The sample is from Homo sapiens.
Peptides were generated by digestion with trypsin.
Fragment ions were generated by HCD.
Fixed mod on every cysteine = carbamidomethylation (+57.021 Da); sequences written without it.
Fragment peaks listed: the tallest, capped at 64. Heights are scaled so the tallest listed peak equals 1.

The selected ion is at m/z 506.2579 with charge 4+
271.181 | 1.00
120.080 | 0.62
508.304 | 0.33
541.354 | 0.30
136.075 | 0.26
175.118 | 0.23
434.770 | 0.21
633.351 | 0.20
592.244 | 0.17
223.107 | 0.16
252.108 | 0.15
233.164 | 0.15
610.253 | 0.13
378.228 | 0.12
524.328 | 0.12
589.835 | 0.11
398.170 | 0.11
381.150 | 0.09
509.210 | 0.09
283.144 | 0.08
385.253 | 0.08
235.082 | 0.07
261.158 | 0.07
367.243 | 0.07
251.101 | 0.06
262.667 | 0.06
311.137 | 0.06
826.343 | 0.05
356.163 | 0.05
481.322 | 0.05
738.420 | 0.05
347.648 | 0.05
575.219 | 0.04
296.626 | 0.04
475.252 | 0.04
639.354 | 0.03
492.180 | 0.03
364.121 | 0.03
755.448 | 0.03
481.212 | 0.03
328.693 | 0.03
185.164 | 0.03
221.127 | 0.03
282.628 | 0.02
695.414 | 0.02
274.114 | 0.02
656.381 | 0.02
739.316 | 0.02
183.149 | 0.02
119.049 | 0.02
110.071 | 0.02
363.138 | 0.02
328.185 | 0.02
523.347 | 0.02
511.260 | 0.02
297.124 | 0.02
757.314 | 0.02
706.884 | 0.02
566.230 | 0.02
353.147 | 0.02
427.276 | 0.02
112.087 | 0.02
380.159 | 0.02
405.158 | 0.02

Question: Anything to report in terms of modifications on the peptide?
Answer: No, nothing to report.

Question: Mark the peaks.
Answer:
175.118: y_1
541.354: y_4
271.181: y_4^2+
656.381: y_5
328.693: y_5^2+
755.448: y_6
378.228: y_6^2+
434.770: y_7^2+
508.304: y_8^2+
589.835: y_9^2+
633.351: y_10^2+
706.884: y_11^2+
252.108: b_2
381.150: b_3
509.210: b_4
610.253: b_5
427.276: y_3-NH3
523.347: y_4-H2O
524.328: y_4-NH3
262.667: y_4-NH3^2+
639.354: y_5-NH3
738.420: y_6-NH3
235.082: b_2-NH3
363.138: b_3-H2O
364.121: b_3-NH3
492.180: b_4-NH3
592.244: b_5-H2O
296.626: b_5-H2O^2+
739.316: b_6-H2O
826.343: b_7-H2O
481.212: a_4
223.107: int(SY-CO)
233.164: int(FI-CO)
251.101: int(SY)
261.158: int(FI)
283.144: int(YF-CO)
311.137: int(YF)
328.185: int(IVD)
367.243: int(PIR)
380.159: int(FSY-H2O)
398.170: int(FSY)
475.252: int(FIVD)
110.071: immonium H
112.087: immonium R-NH3
120.080: immonium F
136.075: immonium Y

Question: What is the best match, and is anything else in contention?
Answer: NHEQTFSYFIVDPIRR
Assignment confidence: secure